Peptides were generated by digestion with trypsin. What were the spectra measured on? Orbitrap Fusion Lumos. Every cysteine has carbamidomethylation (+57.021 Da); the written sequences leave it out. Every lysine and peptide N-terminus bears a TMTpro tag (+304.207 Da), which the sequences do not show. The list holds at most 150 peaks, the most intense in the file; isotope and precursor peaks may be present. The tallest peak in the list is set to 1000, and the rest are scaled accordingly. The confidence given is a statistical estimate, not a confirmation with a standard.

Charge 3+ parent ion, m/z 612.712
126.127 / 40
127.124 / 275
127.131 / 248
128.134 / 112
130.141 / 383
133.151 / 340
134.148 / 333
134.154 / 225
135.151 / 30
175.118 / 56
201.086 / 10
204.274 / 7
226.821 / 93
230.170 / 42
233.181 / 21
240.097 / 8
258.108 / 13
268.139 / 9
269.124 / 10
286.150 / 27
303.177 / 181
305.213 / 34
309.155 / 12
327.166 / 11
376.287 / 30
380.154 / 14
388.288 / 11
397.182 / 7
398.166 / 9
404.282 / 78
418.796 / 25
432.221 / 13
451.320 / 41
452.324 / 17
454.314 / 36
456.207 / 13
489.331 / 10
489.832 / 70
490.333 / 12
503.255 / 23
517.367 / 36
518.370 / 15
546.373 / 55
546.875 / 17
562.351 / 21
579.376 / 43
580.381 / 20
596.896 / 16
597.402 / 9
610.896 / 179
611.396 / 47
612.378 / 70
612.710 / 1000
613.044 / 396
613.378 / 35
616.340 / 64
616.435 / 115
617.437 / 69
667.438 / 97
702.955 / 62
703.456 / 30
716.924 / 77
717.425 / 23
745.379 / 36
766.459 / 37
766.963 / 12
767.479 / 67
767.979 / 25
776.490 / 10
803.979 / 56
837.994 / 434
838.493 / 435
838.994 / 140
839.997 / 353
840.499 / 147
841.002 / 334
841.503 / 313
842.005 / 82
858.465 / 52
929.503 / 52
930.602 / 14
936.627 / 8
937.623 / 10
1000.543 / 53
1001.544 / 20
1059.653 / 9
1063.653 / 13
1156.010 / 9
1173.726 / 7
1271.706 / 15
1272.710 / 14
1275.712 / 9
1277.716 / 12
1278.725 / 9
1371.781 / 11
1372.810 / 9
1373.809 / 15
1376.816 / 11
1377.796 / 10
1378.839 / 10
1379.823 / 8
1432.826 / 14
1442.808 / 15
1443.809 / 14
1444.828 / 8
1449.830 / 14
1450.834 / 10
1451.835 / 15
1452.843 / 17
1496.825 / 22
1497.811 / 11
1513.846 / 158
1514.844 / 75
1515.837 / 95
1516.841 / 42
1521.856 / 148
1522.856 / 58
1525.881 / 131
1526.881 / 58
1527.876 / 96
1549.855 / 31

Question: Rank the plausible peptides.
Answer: VKAALELAEQR - 99%

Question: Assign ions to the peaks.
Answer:
mz,ion
612.710,p+++
613.044,p+++ isotope
130.141,reporter ion
133.151,reporter ion
134.148,reporter ion
127.124,reporter ion
127.131,reporter ion
134.154,reporter ion
303.177,y2+
610.896,b6++
128.134,reporter ion
667.438,b7++
404.282,b1+
716.924,y10++
489.832,b4++
767.479,b9++
616.340,y5+
702.955,b8++
175.118,y1+
546.373,b5++
1000.543,y9+
929.503,y8+
858.465,y7+
611.396,b6++ isotope
126.127,reporter ion
745.379,y6+
454.314,b3++
613.378,p+++ 2nd isotope
305.213,cleaved tag
376.287,a1+
135.151,reporter ion
703.456,b8++ isotope
286.150,y2-NH3+
767.979,b9++ isotope
418.796,b2++
717.425,y10++ isotope
503.255,y4+
1001.544,y9+ isotope
546.875,b5++ isotope
432.221,y3+
490.333,b4++ isotope

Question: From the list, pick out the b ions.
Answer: b1, b2, b3, b4, b5, b6, b7, b8 and b9.

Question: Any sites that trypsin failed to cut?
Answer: Yes; the enzyme missed 1, after K2.

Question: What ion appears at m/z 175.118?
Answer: That's y1+ at m/z 175.118, in other words the last residue (R), charge 1+.

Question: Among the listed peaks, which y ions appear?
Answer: y1, y2, y3, y4, y5, y6, y7, y8, y9 and y10.